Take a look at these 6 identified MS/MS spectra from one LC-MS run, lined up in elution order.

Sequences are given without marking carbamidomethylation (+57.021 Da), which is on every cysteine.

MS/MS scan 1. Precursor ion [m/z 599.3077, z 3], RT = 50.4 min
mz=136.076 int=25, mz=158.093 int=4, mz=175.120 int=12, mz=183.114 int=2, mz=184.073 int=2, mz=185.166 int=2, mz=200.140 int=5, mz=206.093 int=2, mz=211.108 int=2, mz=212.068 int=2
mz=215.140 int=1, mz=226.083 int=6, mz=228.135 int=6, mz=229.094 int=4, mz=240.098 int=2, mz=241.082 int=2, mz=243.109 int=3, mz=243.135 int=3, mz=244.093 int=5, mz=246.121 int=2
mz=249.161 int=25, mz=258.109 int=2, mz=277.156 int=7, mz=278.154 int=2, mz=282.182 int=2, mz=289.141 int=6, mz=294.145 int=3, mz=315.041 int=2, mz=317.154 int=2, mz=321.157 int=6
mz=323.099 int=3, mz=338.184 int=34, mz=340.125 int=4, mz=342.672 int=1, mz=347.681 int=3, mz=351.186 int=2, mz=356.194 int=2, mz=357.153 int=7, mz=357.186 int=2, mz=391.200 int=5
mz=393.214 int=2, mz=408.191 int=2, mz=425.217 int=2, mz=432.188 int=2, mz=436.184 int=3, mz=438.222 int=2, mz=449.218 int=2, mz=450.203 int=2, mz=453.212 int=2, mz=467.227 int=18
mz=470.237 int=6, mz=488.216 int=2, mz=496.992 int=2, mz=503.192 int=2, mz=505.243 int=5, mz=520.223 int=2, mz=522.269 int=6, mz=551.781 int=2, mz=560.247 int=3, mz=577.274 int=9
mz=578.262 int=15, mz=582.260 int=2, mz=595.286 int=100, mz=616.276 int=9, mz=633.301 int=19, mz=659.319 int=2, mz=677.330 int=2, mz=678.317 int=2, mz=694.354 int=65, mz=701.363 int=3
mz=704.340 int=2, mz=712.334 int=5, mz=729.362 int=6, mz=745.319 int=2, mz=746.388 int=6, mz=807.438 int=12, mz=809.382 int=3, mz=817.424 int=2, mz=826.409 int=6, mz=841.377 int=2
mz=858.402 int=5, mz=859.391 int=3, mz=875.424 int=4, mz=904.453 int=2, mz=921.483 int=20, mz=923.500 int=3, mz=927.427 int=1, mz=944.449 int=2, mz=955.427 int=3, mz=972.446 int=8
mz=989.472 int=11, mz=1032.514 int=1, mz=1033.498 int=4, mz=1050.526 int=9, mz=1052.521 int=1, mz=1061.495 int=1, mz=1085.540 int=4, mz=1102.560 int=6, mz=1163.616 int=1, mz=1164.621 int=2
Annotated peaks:
y1 +R	175.120
y2 +Y	338.184
y3 +E	467.227
y4 +Q	595.286
y5 +V	694.354
y5++	347.681
y6 +L	807.438
y7 +N	921.483
y8 +E	1050.526
y9 +L	1163.616
b2 +YI	277.156
b3 +N	391.200
b4 +N	505.243
b5 +Q	633.301
b6 +L	746.388
b7 +E	875.424
b8 +N	989.472
b9 +L	1102.560
y1-NH3	158.093
y2-NH3	321.157
y3-H2O	449.218
y3-NH3	450.203
y4-H2O	577.274
y4-NH3	578.262
y4-H2O++	289.141
y5-NH3	677.330
y7-NH3	904.453
y8-H2O	1032.514
y8-NH3	1033.498
b4-NH3	488.216
b5-NH3	616.276
b6-NH3	729.362
b7-NH3	858.402
b8-NH3	972.446
b9-NH3	1085.540
a2	249.161
internal IN-CO	200.140
internal LE-CO	215.140
internal EN-H2O	226.083
internal IN	228.135
internal NN	229.094
internal QE-H2O	240.098
internal NQ	243.109
internal LE	243.135
internal EN	244.093
internal QE	258.109
internal NQL	356.194
internal NNQ	357.153
internal INNQ	470.237
Y immonium	136.076
y9 13C	1164.621
Best candidate: YINNQLENLVQEYR [0.99]
Modified residues: none; Chemical formula: C79H122N22O26; Share of listed intensity explained: 82%; Precursor neutral mass: 1794.901 Da

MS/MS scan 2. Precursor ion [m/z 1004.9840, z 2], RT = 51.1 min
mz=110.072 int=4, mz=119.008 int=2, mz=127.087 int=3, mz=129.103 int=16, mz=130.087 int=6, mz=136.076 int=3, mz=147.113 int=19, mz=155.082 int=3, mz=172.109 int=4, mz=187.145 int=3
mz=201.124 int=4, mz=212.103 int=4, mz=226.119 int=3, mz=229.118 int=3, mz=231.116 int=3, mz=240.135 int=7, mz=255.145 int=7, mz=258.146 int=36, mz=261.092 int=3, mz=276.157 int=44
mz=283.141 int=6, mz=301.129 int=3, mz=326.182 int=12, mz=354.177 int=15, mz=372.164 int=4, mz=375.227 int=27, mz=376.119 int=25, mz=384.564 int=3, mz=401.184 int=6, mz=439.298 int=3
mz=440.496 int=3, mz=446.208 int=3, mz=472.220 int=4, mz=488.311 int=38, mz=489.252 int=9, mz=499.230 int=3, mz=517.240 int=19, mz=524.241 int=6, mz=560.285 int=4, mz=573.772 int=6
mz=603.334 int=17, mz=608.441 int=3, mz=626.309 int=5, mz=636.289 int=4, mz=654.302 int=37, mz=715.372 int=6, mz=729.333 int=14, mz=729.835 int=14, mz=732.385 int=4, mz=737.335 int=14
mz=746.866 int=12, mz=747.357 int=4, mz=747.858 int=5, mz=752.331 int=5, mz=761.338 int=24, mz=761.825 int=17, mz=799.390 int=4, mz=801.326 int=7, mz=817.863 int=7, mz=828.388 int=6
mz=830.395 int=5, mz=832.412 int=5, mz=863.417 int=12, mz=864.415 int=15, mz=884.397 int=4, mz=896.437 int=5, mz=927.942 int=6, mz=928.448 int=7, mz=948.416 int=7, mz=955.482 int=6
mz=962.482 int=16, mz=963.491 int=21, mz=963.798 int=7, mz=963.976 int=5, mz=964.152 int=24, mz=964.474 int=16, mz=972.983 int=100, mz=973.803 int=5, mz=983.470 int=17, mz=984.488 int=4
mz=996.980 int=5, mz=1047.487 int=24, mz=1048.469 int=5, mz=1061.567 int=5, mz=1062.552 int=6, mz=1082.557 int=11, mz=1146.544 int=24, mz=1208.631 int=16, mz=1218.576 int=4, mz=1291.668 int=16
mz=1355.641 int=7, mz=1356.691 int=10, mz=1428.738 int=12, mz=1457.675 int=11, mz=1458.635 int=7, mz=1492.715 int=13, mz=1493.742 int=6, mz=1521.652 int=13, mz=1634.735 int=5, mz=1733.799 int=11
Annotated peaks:
y1 +K	147.113
y2 +E	276.157
y3 +V	375.227
y4 +L	488.311
y5 +D	603.334
y6 +E	732.385
y7 +M	863.417
y8 +V	962.482
y9 +V	1061.567
y10 +F	1208.631
y11 +M(ox)	1355.641
y12 +H	1492.715
y12++	746.866
y13++ +Y	828.388
y16++ +GAA	927.942
b2 +GP	155.082
b3 +G	212.103
b4 +A	283.141
b5 +A	354.177
b6 +Y	517.240
b7 +H	654.302
b8 +M(ox)	801.326
b9 +F	948.416
b10 +V	1047.487
b10++	524.241
b11 +V	1146.544
b11++	573.772
b14 +MED	1521.652
b14++	761.338
b15 +L	1634.735
b15++	817.863
b16 +V	1733.799
y1-H2O	129.103
y1-NH3	130.087
y2-H2O	258.146
y11-CH4SO	1291.668
b6-H2O	499.230
b7-H2O	636.289
b8-CH4SO	737.335
b10-CH4SO	983.470
b14-H2O++	752.331
a2	127.087
a4	255.145
a5	326.182
a7	626.309
precursor-CH4SO++	972.983
internal DL-CO	201.124
internal PGA	226.119
internal DL	229.118
internal VM	231.116
internal ME	261.092
internal YH	301.129
internal MED	376.119
H immonium	110.072
Y immonium	136.076
y16++ 13C	928.448
Best candidate: GPGAAYHM(ox)FVVMEDLVEK [0.99]
Modified residues: oxidation on M8; Chemical formula: C90H137N21O27S2; Share of listed intensity explained: 70%; Precursor neutral mass: 2007.953 Da

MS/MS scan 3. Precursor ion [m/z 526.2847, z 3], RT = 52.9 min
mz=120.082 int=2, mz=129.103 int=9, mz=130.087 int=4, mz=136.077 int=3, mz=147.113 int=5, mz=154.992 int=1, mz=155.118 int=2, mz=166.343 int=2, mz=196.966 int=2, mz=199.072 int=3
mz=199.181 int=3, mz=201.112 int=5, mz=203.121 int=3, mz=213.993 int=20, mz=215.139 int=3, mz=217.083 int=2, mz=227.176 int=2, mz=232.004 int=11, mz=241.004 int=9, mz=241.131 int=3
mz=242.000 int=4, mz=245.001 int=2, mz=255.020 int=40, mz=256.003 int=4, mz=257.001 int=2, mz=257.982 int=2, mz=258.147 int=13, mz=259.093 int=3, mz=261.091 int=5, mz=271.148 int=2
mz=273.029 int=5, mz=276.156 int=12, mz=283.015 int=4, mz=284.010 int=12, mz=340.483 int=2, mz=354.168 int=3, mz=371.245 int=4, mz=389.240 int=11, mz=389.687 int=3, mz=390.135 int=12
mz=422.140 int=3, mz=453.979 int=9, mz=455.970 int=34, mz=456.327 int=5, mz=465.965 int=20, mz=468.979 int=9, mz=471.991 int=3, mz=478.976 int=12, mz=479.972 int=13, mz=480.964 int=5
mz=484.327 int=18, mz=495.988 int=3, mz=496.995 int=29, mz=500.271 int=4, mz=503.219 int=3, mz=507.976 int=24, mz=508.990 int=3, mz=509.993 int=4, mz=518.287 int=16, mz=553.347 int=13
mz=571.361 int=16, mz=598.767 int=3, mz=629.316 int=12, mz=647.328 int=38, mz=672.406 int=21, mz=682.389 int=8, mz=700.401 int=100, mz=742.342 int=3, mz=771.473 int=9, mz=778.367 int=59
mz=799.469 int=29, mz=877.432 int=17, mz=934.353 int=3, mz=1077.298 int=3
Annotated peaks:
y1 +K	147.113
y2 +E	276.156
y3 +L	389.240
y4 +E	518.287
y5 +E	647.328
y6 +M	778.367
y6++	389.687
y7 +V	877.432
b3 +TRL	371.245
b4 +L	484.327
b5 +S	571.361
b6 +E	700.401
b7 +V	799.469
y1-H2O	129.103
y1-NH3	130.087
y2-H2O	258.147
y4-H2O	500.271
y5-H2O	629.316
b2-NH3	241.131
b5-H2O	553.347
b6-H2O	682.389
a4	456.327
a6	672.406
a7	771.473
internal SE-H2O	199.072
internal LL-CO	199.181
internal SE	217.083
internal LL	227.176
internal EE	259.093
internal ME	261.091
internal MEE	390.135
internal MEEL	503.219
Best candidate: TRLLSEVMEELEK [0.99]
Modified residues: none; Chemical formula: C67H117N17O24S; Share of listed intensity explained: 59%; Precursor neutral mass: 1575.832 Da

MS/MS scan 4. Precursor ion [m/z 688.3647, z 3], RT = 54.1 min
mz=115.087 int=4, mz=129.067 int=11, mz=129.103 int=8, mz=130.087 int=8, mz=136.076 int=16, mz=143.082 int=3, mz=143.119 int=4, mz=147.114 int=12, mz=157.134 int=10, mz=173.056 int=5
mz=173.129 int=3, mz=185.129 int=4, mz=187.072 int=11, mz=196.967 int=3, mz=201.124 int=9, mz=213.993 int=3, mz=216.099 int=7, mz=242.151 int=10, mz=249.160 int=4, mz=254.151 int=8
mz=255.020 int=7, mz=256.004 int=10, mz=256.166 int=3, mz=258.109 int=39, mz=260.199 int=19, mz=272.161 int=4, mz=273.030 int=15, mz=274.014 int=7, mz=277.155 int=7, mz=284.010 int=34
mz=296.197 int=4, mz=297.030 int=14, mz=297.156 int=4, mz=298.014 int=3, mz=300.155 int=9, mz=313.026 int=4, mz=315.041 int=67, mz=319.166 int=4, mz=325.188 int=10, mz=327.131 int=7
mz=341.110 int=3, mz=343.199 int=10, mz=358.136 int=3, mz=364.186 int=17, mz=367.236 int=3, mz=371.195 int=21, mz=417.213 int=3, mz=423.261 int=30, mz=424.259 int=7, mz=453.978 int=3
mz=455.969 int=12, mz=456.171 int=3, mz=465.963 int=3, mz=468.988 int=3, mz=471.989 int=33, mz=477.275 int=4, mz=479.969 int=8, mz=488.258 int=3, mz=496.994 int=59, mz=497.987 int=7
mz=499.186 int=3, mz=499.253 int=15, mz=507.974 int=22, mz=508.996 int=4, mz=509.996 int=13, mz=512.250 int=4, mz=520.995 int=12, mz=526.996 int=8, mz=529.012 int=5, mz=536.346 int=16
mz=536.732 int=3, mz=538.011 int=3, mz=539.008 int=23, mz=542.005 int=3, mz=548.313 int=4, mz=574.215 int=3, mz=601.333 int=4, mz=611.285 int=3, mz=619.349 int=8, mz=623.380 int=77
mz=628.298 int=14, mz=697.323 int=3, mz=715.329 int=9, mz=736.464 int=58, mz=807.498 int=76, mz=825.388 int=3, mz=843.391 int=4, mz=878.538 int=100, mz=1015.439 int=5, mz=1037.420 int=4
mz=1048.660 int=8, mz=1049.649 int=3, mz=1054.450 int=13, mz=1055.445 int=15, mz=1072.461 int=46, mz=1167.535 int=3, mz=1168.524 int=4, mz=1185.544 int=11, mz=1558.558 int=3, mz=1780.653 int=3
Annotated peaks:
y1 +K	147.114
y2 +L	260.199
y3 +Y	423.261
y4 +L	536.346
y5 +S	623.380
y6 +I	736.464
y7 +A	807.498
y8 +A	878.538
b2 +AG	129.067
b3 +E	258.109
b4 +L	371.195
b5 +Q	499.253
b6 +E	628.298
b7 +S	715.329
b8 +Q	843.391
b10 +GD	1015.439
b11 +G	1072.461
b12 +L	1185.544
y1-H2O	129.103
y1-NH3	130.087
b7-H2O	697.323
b11-H2O	1054.450
b12-H2O	1167.535
b12-NH3	1168.524
a4	343.199
internal AA-CO	115.087
internal AA	143.082
internal LA-CO	157.134
internal GD	173.056
internal IS-CO	173.129
internal LA	185.129
internal GE	187.072
internal IS	201.124
internal SQ	216.099
internal LQ	242.151
internal LY-CO	249.160
internal AIS-H2O	254.151
internal LAA	256.166
internal AIS	272.161
internal LY	277.155
internal GEL	300.155
internal QGDG	358.136
internal SLY	364.186
internal ISLY	477.275
Y immonium	136.076
b11-H2O 13C	1055.445
Best candidate: AGELQESQGDGLAAISLYLK [0.99]
Modified residues: none; Chemical formula: C90H147N23O32; Share of listed intensity explained: 61%; Precursor neutral mass: 2062.072 Da

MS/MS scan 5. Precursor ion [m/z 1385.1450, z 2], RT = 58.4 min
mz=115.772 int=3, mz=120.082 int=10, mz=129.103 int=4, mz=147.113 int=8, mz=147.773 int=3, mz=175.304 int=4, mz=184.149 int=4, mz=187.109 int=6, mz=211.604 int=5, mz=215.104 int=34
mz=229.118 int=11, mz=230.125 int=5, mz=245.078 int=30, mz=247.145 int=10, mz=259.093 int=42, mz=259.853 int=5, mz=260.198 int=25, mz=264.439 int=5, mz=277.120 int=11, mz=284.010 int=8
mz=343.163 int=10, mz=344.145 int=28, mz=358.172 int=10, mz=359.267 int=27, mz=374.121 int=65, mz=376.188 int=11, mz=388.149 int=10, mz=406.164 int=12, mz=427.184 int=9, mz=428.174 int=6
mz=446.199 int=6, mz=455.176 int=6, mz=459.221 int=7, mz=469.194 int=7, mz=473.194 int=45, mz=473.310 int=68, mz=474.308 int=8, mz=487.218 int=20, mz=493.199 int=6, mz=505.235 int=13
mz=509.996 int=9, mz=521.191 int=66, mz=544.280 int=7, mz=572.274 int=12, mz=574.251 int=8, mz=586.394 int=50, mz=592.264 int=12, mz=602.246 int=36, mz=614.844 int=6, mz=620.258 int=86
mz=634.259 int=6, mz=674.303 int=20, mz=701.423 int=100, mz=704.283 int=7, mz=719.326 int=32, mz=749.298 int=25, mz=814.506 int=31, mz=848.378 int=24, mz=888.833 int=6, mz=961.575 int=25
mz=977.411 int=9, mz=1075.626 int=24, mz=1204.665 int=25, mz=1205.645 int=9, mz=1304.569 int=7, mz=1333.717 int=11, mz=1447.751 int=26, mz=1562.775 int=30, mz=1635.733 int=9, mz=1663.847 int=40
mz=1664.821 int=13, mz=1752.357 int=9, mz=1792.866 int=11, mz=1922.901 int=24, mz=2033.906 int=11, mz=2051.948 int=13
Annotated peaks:
y1 +K	147.113
y2 +L	260.198
y3 +V	359.267
y4 +N	473.310
y5 +L	586.394
y6 +D	701.423
y7 +I	814.506
y8 +F	961.575
y9 +N	1075.626
y10 +E	1204.665
y11 +E	1333.717
y12 +N	1447.751
y13 +D	1562.775
y15 +ET	1792.866
b2 +VD	215.104
b3 +E	344.145
b4 +E	473.194
b5 +F	620.258
b6 +V	719.326
b7 +E	848.378
b8 +E	977.411
y1-H2O	129.103
y17-NH3	2033.906
b4-H2O	455.176
b5-H2O	602.246
a2	187.109
a5	592.264
internal VE	229.118
internal DE	245.078
internal FV	247.145
internal EE	259.093
internal EF	277.120
internal DLN	343.163
internal DEE	374.121
internal EFV	376.188
internal EEF-H2O	388.149
internal EEF	406.164
internal EEFV	505.235
internal DEEF	521.191
F immonium	120.082
Best candidate: VDEEFVEEETDNEENFIDLNVLK [0.99]
Modified residues: none; Chemical formula: C120H181N27O48; Share of listed intensity explained: 76%; Precursor neutral mass: 2768.275 Da

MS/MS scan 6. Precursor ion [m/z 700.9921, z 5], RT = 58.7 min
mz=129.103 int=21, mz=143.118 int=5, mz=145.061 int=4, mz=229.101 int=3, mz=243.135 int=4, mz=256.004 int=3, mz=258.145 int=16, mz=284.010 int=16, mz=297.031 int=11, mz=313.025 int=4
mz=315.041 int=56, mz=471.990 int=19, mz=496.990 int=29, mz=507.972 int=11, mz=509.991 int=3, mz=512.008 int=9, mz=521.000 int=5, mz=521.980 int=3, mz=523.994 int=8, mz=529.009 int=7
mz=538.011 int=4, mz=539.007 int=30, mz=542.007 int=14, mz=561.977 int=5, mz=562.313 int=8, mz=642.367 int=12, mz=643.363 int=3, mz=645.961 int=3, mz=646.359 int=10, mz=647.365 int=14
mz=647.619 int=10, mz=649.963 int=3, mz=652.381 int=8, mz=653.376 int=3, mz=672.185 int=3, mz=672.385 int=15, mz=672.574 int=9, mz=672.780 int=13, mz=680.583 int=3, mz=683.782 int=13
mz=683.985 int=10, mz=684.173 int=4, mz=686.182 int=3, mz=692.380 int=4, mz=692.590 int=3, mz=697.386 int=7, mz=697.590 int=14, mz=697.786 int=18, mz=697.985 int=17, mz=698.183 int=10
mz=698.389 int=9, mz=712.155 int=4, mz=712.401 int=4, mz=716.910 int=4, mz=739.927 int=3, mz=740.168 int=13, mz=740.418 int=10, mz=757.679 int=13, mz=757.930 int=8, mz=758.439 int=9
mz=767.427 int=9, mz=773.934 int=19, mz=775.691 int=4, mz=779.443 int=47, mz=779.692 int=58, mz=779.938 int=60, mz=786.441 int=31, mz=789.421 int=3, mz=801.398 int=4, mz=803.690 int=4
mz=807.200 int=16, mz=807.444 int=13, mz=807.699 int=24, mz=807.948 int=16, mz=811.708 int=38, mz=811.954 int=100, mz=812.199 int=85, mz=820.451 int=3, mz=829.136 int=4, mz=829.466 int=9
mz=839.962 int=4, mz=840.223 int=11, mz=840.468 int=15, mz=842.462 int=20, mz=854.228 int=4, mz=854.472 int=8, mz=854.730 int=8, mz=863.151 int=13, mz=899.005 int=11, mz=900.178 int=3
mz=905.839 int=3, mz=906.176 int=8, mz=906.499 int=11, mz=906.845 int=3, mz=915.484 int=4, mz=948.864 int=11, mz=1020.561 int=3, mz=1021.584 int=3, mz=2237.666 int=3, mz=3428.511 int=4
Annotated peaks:
y11++	652.381
y12++ +E	716.910
y13++ +N	773.934
y14++ +H	842.462
y14+++	561.977
y15++ +L	899.005
y16+++ +K	642.367
y17++ +D	1020.561
y19+++ +FL	767.427
y21+++ +KG	829.136
y23+++ +ET	905.839
b2 +SG	145.061
b3 +I	258.145
b8	786.441
b9 +E	915.484
a8	758.439
precursor-H2O^5	697.386
precursor-NH3^5	697.590
y14+++ 13C	562.313
precursor-NH3^5 13C	697.786
precursor-NH3^5 13C2	697.985
precursor-NH3^5 13C3	698.183
y21+++ 13C	829.466
y23+++ 13C	906.176
Best candidate: SGIESALKETKGFLDKLHNEITRTLEKISSR [0.90]
Modified residues: none; Chemical formula: C152H258N44O50; Share of listed intensity explained: 20%; Precursor neutral mass: 3499.924 Da

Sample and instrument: Organism: Homo sapiens. Digestion protease: trypsin. Dissociation method: HCD.